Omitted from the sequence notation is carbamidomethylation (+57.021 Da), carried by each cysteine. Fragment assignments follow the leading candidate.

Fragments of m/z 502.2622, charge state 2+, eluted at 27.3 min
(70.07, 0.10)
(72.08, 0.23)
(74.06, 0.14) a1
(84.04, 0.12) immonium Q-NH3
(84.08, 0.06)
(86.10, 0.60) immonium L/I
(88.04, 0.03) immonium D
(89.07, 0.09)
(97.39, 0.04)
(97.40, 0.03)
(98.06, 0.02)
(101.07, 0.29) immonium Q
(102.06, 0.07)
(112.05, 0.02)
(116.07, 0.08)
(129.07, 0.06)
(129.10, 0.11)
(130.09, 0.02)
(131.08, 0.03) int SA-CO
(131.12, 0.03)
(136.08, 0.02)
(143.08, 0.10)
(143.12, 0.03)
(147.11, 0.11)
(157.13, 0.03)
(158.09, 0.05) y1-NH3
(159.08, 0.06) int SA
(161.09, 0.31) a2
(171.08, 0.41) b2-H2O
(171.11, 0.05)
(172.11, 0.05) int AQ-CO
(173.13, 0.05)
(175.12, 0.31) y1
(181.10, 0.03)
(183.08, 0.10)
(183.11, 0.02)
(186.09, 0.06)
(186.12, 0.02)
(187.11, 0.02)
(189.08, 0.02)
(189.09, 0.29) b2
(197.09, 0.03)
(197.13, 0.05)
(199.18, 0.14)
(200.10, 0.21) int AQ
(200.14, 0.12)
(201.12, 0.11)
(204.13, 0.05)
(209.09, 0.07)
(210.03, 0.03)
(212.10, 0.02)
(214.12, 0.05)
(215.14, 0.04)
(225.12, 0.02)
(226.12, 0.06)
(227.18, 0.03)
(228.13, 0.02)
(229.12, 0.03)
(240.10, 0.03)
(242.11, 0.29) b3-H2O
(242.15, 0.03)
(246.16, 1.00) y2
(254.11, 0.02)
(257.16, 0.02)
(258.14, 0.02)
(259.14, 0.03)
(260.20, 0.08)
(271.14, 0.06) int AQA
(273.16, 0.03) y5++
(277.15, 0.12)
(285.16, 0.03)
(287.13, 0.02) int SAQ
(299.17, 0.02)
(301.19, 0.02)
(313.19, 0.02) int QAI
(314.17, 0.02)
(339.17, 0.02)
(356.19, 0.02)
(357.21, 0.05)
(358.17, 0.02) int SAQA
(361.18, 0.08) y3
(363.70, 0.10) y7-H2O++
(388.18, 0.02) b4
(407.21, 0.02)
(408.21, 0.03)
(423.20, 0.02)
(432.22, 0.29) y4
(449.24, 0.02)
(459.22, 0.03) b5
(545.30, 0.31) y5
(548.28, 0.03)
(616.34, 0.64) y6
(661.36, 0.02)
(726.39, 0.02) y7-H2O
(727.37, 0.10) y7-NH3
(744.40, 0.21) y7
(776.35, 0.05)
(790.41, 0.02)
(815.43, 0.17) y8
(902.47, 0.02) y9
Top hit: TSAQAIADAR
Estimated confidence: 0.99
Mods: none
Precursor error: +0.4 ppm
Share of listed intensity explained: 66%
Backbone bonds with an ion: 9 of 9
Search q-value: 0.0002
Organism: Porites lobata
Order not fixed by the main ion series: none

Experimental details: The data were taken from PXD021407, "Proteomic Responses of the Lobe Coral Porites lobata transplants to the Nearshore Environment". Sample: Porites lobata. Reciprocal transplant experiment with lobe coral colonies from a polluted nearshore site and a less polluted offshore site, testing whether the populations are locally adapted. Fragments of three colonies per population were back- or cross-transplanted for 30 days (4 origin-by-site treatments) and the coral host proteome was compared. Recorded for this sample: material: coral fragment; extract: host S9 post-mitochondrial protein fraction, tryptic digest. The peptides come from proteins digested with trypsin. Fragment spectra were generated by HCD and measured on Q Exactive.